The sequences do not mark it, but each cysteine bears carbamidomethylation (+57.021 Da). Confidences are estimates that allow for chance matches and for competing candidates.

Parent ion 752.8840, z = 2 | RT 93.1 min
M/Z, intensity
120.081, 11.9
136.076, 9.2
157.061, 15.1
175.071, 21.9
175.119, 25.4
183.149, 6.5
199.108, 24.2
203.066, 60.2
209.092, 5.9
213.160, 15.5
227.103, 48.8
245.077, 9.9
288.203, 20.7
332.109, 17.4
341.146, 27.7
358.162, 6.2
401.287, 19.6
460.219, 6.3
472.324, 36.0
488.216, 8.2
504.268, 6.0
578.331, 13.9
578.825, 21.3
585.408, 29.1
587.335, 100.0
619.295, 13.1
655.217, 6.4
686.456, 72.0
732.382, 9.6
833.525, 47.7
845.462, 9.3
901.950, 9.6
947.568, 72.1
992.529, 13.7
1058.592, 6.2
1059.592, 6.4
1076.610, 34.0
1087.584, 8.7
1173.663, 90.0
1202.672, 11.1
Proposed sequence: SDEPENFTLALLR, 0.99
Mods: none | Molecular formula: C66H105N17O23 | Calculated mass: 1503.7569 Da | Bond coverage: 11 of 12 | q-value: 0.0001
Peak annotations:
- y(10)^2, 587.335
- y(10), 1173.663
- y(8), 947.568
- y(6), 686.456
- b(2), 203.066
- int EP, 227.103
- y(7), 833.525
- y(4), 472.324
- y(9), 1076.610
- y(5), 585.408
- int PEN, 341.146
- y(1), 175.119
- int EP-CO, 199.108
- a(2), 175.071
- y(10)-NH3^2, 578.825
- y(2), 288.203
- y(3), 401.287
- b(3), 332.109
- y(10)-H2O^2, 578.331
- imm. F, 120.081
- int DE, 245.077
- int PENF, 488.216
- y(9)-NH3, 1059.592
- b(6)-NH3, 655.217
- y(9)-H2O, 1058.592
- int EP-H2O, 209.092

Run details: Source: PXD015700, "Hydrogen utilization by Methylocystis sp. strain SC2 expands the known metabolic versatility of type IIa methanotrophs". The sample analysed here came from Methylocystis hydrogenophila. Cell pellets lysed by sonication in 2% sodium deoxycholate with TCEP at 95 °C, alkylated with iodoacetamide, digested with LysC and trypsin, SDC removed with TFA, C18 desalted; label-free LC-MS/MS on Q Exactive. The digestion used trypsin. The spectra were recorded on Q Exactive.